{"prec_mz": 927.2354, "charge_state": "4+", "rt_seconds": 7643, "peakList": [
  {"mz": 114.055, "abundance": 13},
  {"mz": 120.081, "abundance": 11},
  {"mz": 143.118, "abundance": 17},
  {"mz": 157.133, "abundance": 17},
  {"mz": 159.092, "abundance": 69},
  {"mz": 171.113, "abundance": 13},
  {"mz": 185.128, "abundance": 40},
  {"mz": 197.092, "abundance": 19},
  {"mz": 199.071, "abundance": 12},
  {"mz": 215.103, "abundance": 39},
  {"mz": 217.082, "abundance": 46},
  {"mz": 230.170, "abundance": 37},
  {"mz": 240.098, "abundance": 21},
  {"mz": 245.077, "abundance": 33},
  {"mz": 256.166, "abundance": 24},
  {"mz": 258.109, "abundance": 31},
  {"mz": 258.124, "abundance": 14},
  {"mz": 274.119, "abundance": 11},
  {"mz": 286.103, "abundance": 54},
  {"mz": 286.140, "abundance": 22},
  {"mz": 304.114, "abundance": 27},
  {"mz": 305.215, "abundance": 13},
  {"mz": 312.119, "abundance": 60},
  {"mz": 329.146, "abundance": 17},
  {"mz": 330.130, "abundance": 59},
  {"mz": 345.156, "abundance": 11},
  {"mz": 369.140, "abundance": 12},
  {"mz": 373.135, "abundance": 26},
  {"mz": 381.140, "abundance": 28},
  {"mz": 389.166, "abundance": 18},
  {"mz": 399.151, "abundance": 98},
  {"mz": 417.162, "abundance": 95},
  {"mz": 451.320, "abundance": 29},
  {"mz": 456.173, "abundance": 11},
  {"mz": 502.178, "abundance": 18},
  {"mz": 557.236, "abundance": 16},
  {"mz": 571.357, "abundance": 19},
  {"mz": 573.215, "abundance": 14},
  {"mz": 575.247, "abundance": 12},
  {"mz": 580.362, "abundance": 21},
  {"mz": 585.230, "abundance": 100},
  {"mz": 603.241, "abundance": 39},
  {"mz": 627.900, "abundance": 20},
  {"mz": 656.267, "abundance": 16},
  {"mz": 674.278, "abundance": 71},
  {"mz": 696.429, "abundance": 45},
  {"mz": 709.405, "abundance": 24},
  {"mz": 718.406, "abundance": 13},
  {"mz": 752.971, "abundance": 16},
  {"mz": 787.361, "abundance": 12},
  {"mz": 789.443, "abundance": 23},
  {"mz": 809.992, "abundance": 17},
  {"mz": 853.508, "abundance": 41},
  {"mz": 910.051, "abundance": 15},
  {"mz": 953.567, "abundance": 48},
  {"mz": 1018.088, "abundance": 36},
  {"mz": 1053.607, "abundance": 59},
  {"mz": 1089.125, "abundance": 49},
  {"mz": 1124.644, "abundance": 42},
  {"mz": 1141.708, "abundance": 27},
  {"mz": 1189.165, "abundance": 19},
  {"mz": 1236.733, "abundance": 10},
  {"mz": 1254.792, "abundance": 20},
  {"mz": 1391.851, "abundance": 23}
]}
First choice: [+42.0106]-ATDSWALAVDEQEAAAESLSNLHLK[+304.2071]EEK[+304.2071]
Match probability: 99%
Elemental formula: C149[13C]14H259N37[15N]4O56
Theoretical neutral mass: 3704.9030 Da
Mass error: +2.5 ppm
Share of listed intensity explained: 91%
Bond coverage: 23 of 27
Protein's organism: Homo sapiens
Measured neutral mass: 3704.912 Da
Residues the ladder does not order: A8-Q12
Assignments:
- b_1, 114.055
- AV-CO internal, 143.118
- AL-CO internal, 157.133
- imm. W, 159.092
- AV internal, 171.113
- AL internal, 185.128
- b_2-H2O, 197.092
- TD-H2O internal, 199.071
- b_2, 215.103
- TD internal, 217.082
- EQ-H2O internal, 240.098
- DE internal, 245.077
- ALA internal, 256.166
- EQ internal, 258.109
- WA internal, 258.124
- SW internal, 274.119
- TDS-H2O internal, 286.103
- AVD internal, 286.140
- TDS internal, 304.114
- cleaved tag, 305.215
- b_3-H2O, 312.119
- QEA internal, 329.146
- b_3, 330.130
- SWA internal, 345.156
- DEQ internal, 373.135
- a_4, 389.166
- b_4-H2O, 399.151
- b_4, 417.162
- y_1, 451.320
- DEQE internal, 502.178
- y_4++, 571.357
- a_5, 575.247
- y_2, 580.362
- b_5-H2O, 585.230
- b_5, 603.241
- y_5++, 627.900
- b_6-H2O, 656.267
- b_6, 674.278
- y_6++, 696.429
- y_3, 709.405
- y_7++, 752.971
- b_7, 787.361
- y_8++, 809.992
- y_9++, 853.508
- y_10++, 910.051
- y_11++, 953.567
- y_12++, 1018.088
- y_13++, 1053.607
- y_14++, 1089.125
- y_15++, 1124.644
- y_4, 1141.708
- y_16++, 1189.165
- y_5, 1254.792
- y_6, 1391.851

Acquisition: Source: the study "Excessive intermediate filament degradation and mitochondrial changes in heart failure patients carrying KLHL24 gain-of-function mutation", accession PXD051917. This one is from Homo sapiens. The digest was prepared with trypsin. Setup: Orbitrap Exploris 480, HCD.